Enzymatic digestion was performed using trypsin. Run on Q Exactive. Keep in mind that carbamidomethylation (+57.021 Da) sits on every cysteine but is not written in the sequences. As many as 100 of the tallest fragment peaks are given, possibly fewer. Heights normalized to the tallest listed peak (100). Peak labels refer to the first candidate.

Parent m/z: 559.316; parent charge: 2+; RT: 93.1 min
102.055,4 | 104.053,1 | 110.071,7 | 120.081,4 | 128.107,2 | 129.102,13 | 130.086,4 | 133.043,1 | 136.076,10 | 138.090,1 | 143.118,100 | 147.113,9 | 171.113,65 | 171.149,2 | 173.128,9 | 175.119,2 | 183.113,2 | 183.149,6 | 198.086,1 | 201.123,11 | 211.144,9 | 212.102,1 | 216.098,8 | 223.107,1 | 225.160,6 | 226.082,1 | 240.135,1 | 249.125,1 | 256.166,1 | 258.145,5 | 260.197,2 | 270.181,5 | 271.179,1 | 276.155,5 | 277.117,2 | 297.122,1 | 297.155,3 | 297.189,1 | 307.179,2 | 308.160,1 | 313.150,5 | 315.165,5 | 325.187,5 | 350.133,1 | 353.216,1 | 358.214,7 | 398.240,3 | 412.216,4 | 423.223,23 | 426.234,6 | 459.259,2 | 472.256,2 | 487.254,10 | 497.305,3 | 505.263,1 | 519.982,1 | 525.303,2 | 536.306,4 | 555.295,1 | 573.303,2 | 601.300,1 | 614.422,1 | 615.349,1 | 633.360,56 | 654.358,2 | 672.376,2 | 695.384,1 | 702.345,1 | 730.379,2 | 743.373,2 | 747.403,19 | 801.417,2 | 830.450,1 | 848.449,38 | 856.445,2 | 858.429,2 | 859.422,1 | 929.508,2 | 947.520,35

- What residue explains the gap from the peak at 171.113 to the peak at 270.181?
  The gap amounts to 99.068; the matching residue is valine (V) at residue mass 99.068.

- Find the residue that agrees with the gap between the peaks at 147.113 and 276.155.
  The spacing comes out at 129.042. That corresponds to glutamate (E), residue mass 129.043.

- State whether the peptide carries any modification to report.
  No reportable modification.

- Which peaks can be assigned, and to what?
  147.113 is y1 +K | 276.155 is y2 +E | 423.223 is y3 +F | 536.306 is y4 +L | 633.360 is y5 +P | 747.403 is y6 +N | 848.449 is y7 +T | 947.520 is y8 +V | 171.113 is b2 +AV | 270.181 is b3 +V | 129.102 is y1-H2O | 130.086 is y1-NH3 | 258.145 is y2-H2O | 615.349 is y5-H2O | 730.379 is y6-NH3 | 929.508 is y8-H2O | 353.216 is b4-H2O | 143.118 is a2 | 173.128 is VT-CO internal | 183.113 is VT-H2O internal | 183.149 is PL-CO internal | 198.086 is TN-H2O internal | 201.123 is VT internal | 211.144 is PL internal | 212.102 is NP internal | 216.098 is TN internal | 249.125 is FE-CO internal | 277.117 is FE internal | 297.155 is VTN-H2O internal | 313.150 is TNP internal | 315.165 is VTN internal | 325.187 is NPL internal | 358.214 is PLF internal | 412.216 is VTNP internal | 426.234 is TNPL internal | 472.256 is NPLF internal | 487.254 is PLFE internal | 102.055 is immonium E | 120.081 is immonium F

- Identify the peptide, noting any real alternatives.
  AVVTNPLFEK
Assignment confidence: confident
Alternative assignments: nothing close

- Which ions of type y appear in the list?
  y1, y2, y3, y4, y5, y6, y7 and y8.

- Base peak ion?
  m/z 143.118 is labelled a2, which refers to the first 2 residues (AV), charge 1+, minus CO.

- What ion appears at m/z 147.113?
  The signal at m/z 147.113 corresponds to y1, namely the last residue (K), charge 1+.